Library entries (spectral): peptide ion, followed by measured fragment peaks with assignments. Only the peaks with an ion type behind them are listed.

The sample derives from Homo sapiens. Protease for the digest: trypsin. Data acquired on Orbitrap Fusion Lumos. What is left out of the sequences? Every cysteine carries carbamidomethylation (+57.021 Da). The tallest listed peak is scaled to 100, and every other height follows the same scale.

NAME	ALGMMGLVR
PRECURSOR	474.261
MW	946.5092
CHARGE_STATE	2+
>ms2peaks
1. (104.053,3) = M immonium
2. (143.118,3) = int. LG-CO
3. (157.133,56) = a2
4. (158.092,2) = y1-NH3
5. (161.074,2) = int. GM-CO
6. (171.113,2) = int. LG
7. (175.119,13) = y1
8. (185.128,15) = b2
9. (189.069,2) = int. GM
10. (242.150,16) = b3
11. (257.162,2) = y2-NH3
12. (274.187,3) = y2
13. (302.155,2) = int. LGM
14. (373.187,2) = b4
15. (427.264,2) = y4-NH3
16. (444.293,18) = y4
17. (575.332,29) = y5
18. (706.373,8) = y6
19. (763.393,100) = y7
Chance of being right: 99%

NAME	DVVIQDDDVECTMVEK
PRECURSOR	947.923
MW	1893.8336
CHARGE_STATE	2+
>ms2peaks
1. (185.165,14) = int. VI-CO
2. (187.107,67) = a2
3. (213.159,7) = int. VI
4. (215.102,90) = b2
5. (242.149,11) = int. IQ
6. (244.093,5) = int. QD
7. (258.144,8) = y2-H2O
8. (276.156,11) = y2
9. (314.171,100) = b3
10. (341.219,4) = int. VIQ
11. (357.177,4) = int. IQD
12. (375.223,9) = y3
13. (427.256,10) = b4
14. (456.245,4) = int. VIQD
15. (472.203,3) = int. IQDD
16. (474.145,7) = int. QDDD
17. (506.264,13) = y4
18. (607.312,9) = y5
19. (725.793,7) = y12-H2O++
20. (726.289,9) = y12-NH3++
21. (767.342,17) = y6
22. (896.384,32) = y7
23. (995.452,13) = y8
24. (1110.473,11) = y9
25. (1225.510,17) = y10
26. (1340.533,51) = y11
27. (1450.586,9) = y12-H2O
28. (1451.570,34) = y12-NH3
29. (1468.595,29) = y12
30. (1581.679,20) = y13
Chance of being right: 99%